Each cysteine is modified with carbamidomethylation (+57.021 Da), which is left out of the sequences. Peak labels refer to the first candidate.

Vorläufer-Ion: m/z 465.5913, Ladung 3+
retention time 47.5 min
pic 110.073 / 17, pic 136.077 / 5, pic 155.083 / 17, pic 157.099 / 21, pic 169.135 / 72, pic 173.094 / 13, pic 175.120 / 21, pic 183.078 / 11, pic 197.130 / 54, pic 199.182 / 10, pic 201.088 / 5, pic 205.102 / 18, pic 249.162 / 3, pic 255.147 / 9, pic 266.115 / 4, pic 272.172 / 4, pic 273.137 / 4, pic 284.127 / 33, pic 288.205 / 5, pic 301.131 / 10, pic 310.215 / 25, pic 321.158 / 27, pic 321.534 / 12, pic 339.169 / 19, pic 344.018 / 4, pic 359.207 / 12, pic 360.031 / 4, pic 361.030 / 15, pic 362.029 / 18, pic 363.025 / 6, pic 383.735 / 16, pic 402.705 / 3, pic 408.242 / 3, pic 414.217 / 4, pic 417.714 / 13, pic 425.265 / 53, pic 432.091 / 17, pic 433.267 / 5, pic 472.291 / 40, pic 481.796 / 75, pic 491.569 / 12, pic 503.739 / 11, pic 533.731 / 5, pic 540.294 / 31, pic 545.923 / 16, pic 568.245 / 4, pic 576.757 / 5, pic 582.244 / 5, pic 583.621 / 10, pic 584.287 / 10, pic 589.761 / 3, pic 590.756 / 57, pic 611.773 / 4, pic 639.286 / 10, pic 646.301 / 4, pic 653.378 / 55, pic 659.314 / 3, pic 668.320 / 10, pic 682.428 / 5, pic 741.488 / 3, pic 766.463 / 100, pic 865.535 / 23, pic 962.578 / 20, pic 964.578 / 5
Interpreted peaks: 175.120 [y1 +R] | 288.205 [y2 +L] | 425.265 [y3 +H] | 540.294 [y4 +D] | 653.378 [y5 +L] | 766.463 [y6 +L] | 383.735 [y6(2+)] | 865.535 [y7 +V] | 433.267 [y7(2+)] | 962.578 [y8 +P] | 481.796 [y8(2+)] | 201.088 [b2 +EA] | 408.242 [y3-NH3] | 183.078 [b2-H2O] | 284.127 [b3-H2O] | 173.094 [a2] | 169.135 [internal PV-CO] | 197.130 [internal PV] | 310.215 [internal PVL] | 110.073 [immonium H]
Best candidate: EATMPVLLDHLR
Reliability: 99%
Not ruled out: -
Modifications: none
Calculated monoisotopic mass: 1393.7388 Da
Mass error: +9.5 ppm
Cleavages seen: 9 of 11
Source protein: Protein FAM13C (FAM13C, Q8NE31)
Protein positions: 508-519
Organism: Homo sapiens
Stretches of unproven order: E1-A2, T3-M4

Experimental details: The sample was obtained from Homo sapiens. Fragmentation used: HCD.